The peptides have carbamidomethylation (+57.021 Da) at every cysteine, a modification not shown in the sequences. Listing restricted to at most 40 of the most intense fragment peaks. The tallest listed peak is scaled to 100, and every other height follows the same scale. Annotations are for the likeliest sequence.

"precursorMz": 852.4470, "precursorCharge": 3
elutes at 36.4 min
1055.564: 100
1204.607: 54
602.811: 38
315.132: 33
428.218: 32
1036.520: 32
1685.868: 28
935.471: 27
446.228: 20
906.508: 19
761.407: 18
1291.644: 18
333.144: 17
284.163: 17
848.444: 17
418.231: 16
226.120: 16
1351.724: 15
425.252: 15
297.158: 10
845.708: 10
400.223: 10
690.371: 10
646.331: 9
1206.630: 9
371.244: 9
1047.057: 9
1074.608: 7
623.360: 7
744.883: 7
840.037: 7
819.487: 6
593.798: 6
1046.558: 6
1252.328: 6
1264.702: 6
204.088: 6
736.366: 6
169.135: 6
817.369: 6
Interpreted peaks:
m/z 226.12: internal-PQ
m/z 284.16: internal-PVS
m/z 297.16: internal-PQA
m/z 315.13: b4-H2O
m/z 333.14: b4
m/z 371.24: y3
m/z 418.23: a5
m/z 425.25: internal-PQAK
m/z 428.22: b5-H2O
m/z 446.23: b5
m/z 593.80: y12-H2O 2+
m/z 602.81: y12 2+
m/z 623.36: internal-PQAKPT
m/z 646.33: y13 2+
m/z 690.37: y6
m/z 761.41: y7
m/z 848.44: y8
m/z 935.47: y9
m/z 1036.52: y10
m/z 1046.56: y21-H2O 2+
m/z 1047.06: y21-NH3 2+
m/z 1055.56: y21 2+
m/z 1204.61: y12
m/z 1264.70: b13
m/z 1291.64: y13
m/z 1351.72: b14
m/z 1685.87: y17
Possible sequences:
1. SSGTIPQAKPTPVSPATSSASTMPVR - 0.90
Modifications: none | Formula: C108H183N31O38S | Theoretical neutral mass: 2554.3061 Da | Explained intensity: 85% | Backbone bonds with an ion: 11 of 25 | From protein: Tumor necrosis factor receptor superfamily member 8 (TNFRSF8, P28908) | Measured neutral mass: 2554.319 Da

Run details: The sample was taken from Homo sapiens. The fragmentation method was HCD.